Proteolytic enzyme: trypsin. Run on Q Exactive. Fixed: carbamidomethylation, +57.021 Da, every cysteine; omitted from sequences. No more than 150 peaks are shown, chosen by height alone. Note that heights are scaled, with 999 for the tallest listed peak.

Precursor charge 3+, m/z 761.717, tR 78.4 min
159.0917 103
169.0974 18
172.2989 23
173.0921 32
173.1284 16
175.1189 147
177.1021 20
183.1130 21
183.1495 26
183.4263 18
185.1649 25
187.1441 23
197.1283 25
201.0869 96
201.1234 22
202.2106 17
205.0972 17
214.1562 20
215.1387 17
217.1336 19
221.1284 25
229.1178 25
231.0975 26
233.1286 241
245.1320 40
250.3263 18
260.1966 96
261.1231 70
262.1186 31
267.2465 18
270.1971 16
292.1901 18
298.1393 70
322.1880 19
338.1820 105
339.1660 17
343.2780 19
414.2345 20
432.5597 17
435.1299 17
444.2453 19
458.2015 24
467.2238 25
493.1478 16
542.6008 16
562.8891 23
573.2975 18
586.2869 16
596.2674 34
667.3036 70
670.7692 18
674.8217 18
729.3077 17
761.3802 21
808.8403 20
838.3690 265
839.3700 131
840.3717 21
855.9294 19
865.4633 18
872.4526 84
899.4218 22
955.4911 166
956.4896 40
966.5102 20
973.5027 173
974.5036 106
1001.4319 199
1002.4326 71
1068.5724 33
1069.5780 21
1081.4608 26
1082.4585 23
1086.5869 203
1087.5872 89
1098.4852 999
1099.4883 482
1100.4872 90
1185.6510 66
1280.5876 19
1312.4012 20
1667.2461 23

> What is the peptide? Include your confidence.
1. KVGEIMDVTLVPYGNAEEYR [very high]

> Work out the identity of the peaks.
1098.4852: y9, 1099.4883: y9 isotope, 838.3690: y7, 233.1286: internal PY-CO, 1086.5869: b10, 1001.4319: y8, 973.5027: b9, 955.4911: b9-H2O, 175.1189: y1, 839.3700: y7 isotope, 974.5036: b9 isotope, 338.1820: y2, 201.0869: internal AE, 1100.4872: y9 2nd isotope, 1087.5872: b10 isotope, 872.4526: b8, 1002.4326: y8 isotope, 667.3036: y5, 261.1231: internal PY, 1185.6510: b11, 245.1320: internal IM, 956.4896: b9-H2O isotope, 596.2674: y4, 1068.5724: b10-H2O, 173.0921: internal AE-CO, 1081.4608: y9-NH3, 467.2238: y3, 197.1283: internal VP, 1082.4585: y9-NH3 isotope, 187.1441: internal TL-CO, 201.1234: internal VT, 1069.5780: b10-H2O isotope, 183.1130: internal VT-H2O, 840.3717: y7 2nd isotope, 414.2345: b4, 215.1387: internal TL, 173.1284: internal VT-CO

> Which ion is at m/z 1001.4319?
m/z 1001.4319 is y8: the last 8 residues (YGNAEEYR), charge 1+.